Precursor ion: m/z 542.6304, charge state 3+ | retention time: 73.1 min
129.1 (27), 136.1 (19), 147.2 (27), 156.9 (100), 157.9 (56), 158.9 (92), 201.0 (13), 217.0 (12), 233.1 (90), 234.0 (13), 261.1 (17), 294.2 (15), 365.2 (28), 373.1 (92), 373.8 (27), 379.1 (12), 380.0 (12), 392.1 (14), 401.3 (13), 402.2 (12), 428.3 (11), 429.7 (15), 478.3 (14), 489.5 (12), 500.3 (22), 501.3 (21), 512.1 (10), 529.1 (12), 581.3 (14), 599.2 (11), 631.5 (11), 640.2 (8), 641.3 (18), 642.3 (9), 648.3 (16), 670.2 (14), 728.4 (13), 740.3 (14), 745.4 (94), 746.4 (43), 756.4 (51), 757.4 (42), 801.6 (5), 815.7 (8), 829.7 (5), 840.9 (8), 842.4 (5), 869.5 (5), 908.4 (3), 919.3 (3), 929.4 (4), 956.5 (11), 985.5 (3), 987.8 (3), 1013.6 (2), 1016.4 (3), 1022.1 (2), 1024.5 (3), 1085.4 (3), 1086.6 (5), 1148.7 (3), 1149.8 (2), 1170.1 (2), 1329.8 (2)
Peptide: LGKELESLDYLAFK (secure, 99%)
Modified residues: none | Formula: C76H120N16O23 | Intensity explained: 24% | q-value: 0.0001 | Protein's organism: Mus musculus | Measured neutral mass: 1624.869 Da | Stretches of unproven order: L1-G2, K3-E4
Labelled peaks:
* 147.2 = y1 +K
* 294.2 = y2 +F
* 365.2 = y3 +A
* 478.3 = y4 +L
* 641.3 = y5 +Y
* 756.4 = y6 +D
* 869.5 = y7 +L
* 956.5 = y8 +S
* 1085.4 = y9 +E
* 728.4 = y12²⁺ +KEL
* 428.3 = b4
* 985.5 = b9
* 1148.7 = b10 +Y
* 631.5 = b11²⁺ +L
* 740.3 = b13²⁺ +AF
* 129.1 = y1-H2O
* 379.1 = b7²⁺ or y6²⁺
* 136.1 = Y immonium
* 642.3 = y5 M+1
* 1149.8 = b10 M+1

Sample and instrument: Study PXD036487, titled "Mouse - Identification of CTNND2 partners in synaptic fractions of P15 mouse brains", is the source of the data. The analysed material came from Mus musculus. Sample conditions: strain: Swiss; material: brain synaptic membrane fraction; time: postnatal day 15. The peptides result from digestion with trypsin. The instrument was Orbitrap Fusion, and the fragmentation method was HCD. Fragment tolerance: 0.5 m/z.